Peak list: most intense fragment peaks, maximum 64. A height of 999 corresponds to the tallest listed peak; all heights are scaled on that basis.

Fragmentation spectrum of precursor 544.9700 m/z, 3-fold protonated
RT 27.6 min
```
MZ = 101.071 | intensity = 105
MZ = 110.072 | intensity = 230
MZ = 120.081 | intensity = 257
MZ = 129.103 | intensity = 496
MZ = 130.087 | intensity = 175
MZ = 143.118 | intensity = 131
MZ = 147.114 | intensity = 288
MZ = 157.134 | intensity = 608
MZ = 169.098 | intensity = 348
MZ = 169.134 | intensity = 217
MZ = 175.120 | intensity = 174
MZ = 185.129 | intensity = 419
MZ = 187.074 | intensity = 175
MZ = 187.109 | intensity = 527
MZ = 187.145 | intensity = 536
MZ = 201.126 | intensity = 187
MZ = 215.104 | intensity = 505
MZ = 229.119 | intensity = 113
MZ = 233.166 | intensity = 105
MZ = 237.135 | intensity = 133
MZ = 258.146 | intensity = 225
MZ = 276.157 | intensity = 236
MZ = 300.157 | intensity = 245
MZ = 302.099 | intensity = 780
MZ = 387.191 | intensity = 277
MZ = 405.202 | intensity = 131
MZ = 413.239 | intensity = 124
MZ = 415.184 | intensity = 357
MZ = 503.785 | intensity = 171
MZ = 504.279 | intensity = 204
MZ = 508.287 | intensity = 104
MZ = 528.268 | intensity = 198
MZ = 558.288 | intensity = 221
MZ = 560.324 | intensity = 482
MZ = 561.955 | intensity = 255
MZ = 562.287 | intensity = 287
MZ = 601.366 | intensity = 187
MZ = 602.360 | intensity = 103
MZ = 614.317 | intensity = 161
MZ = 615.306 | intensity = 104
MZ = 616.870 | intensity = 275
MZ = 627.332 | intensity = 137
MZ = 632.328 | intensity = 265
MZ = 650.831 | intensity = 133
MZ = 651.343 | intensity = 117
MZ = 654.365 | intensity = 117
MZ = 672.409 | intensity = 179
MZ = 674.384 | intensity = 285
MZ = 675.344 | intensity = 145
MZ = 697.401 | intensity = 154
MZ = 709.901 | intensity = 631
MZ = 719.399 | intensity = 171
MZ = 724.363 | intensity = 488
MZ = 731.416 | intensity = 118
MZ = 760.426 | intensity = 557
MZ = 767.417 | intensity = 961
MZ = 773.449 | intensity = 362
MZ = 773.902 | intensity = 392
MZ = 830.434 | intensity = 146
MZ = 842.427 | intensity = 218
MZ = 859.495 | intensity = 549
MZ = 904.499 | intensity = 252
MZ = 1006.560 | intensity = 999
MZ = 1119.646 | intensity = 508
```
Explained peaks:
y(1)	147.11
y(2)	276.16
y(3)	405.20
y(5)	632.33
y(6)	760.43
y(7)	859.50
y(8)	1006.56
y(8)++	503.79
y(9)	1119.65
y(9)++	560.32
y(10)++	616.87
y(11)++	674.38
y(12)++	709.90
y(13)++	767.42
b(2)	215.10
b(6)	627.33
y(1)-H2O	129.10
y(1)-NH3	130.09
y(3)-H2O	387.19
y(5)-H2O	614.32
y(5)-NH3	615.31
a(2)	187.11
a(3)	258.15
int(DA)	187.07
int(DI-CO)	201.13
int(DI)	229.12
int(ADI)	300.16
int(DAD)	302.10
int(ADIL)	413.24
int(DADI)	415.18
imm. Q	101.07
imm. F	120.08
Best hit: VDADILFVKQVEEK
Assignment confidence: confident, 99%
Modifications: none | Chemical formula: C74H121N17O24 | Theoretical neutral mass: 1631.8770 Da | Mass error: +6.8 ppm | Explained intensity: 60% | Backbone bonds with an ion: 12 of 13 | Organism: Acididesulfobacillus acetoxydans | Observed mass: 1631.888 Da | Stretches of unproven order: Q10-V11

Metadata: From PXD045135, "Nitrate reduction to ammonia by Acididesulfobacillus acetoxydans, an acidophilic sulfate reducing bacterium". Origin (species): Acididesulfobacillus acetoxydans. Experimental condition: strain: DSM 29876; material: cells; medium: anoxic basal medium with glycerol and yeast extract; time: mid-exponential phase; treatment: nitrate as electron acceptor (20 mM nitrate). Protease used: trypsin. Data were collected with HCD fragmentation on Orbitrap Exploris 480.